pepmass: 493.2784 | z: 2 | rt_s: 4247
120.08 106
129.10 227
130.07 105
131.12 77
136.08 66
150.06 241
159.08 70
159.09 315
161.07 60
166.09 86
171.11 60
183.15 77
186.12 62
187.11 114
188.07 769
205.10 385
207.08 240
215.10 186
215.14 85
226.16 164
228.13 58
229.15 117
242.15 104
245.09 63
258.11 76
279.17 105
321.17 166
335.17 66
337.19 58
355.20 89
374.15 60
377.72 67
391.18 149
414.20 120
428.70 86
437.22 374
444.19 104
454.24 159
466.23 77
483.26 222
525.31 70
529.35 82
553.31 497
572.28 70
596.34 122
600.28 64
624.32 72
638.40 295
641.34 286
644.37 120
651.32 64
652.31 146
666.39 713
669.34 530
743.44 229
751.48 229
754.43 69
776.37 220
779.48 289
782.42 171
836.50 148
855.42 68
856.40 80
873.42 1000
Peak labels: 150.06 y1; 207.08 y2; 437.22 b4-NH3; 454.24 b4; 525.31 a5; 553.31 b5; 638.40 a6; 666.39 b6; 751.48 a7; 779.48 b7; 836.50 b8
Possible peptides:
- RAPEVILGM - 0.99
Mods: none
Molecular formula: C43H76N12O12S
Calculated mass: 984.5426 Da
Error: -0.4 ppm
Explained intensity: 28%
Cleavages seen: 5 of 8
Neutral mass: 984.542 Da
Peptide ends: one end was not made by the enzyme

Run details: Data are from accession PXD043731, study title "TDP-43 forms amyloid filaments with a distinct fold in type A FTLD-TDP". The sample derives from Homo sapiens. Protease used: chymotrypsin. For these measurements the instrument was Orbitrap Eclipse and fragmentation was done by HCD.